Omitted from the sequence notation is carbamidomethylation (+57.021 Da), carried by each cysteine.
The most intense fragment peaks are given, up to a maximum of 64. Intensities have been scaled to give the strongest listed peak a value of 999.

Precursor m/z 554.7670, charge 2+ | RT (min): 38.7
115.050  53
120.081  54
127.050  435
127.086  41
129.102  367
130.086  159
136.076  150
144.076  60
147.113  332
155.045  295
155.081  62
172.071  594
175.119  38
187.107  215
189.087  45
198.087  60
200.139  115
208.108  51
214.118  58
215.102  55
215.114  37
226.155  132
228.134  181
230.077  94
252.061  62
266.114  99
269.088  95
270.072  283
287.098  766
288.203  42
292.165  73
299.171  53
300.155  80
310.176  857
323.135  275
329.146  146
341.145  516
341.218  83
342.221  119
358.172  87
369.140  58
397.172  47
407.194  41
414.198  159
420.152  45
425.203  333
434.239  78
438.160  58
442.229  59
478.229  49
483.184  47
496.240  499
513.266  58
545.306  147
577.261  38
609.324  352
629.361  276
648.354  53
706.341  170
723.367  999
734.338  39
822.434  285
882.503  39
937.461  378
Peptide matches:
* GNDVNLADYK (confidence 99%)
Modifications: none | Formula: C47H73N13O18 | Calculated mass: 1107.5197 Da | Explained intensity: 73% | Bonds covered: 8 of 9 | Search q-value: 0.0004 | Neutral mass: 1107.519 Da | Order not shown by the fragments: G1-N2
Ion assignments: 147.113 y1 +K, 310.176 y2 +Y, 425.203 y3 +D, 496.240 y4 +A, 609.324 y5 +L, 723.367 y6 +N, 822.434 y7 +V, 937.461 y8 +D, 172.071 b2 +GN, 287.098 b3 +D, 129.102 y1-H2O, 130.086 y1-NH3, 292.165 y2-H2O, 407.194 y3-H2O, 478.229 y4-H2O, 706.341 y6-NH3, 155.045 b2-NH3, 269.088 b3-H2O, 270.072 b3-NH3, 369.140 b4-NH3, 483.184 b5-NH3, 144.076 a2, 187.107 internal-DV-CO, 200.139 internal-NL-CO, 214.118 internal-VN, 215.102 internal-DV, 228.134 internal-NL, 230.077 internal-ND, 299.171 internal-NLA, 300.155 internal-LAD, 329.146 internal-NDV, 414.198 internal-NLAD, 442.229 internal-DVNL, 136.076 Y immonium

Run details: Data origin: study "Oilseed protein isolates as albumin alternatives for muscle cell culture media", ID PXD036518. Sample details: organism: Glycine max; material: soybean protein isolate; extract: alkaline extraction, acid precipitation, soluble at pH 7.2, ultrafiltration 3 kDa. Digestion of the proteins employed trypsin. Fragmentation was carried out by HCD, with Orbitrap Exploris 480 as the instrument.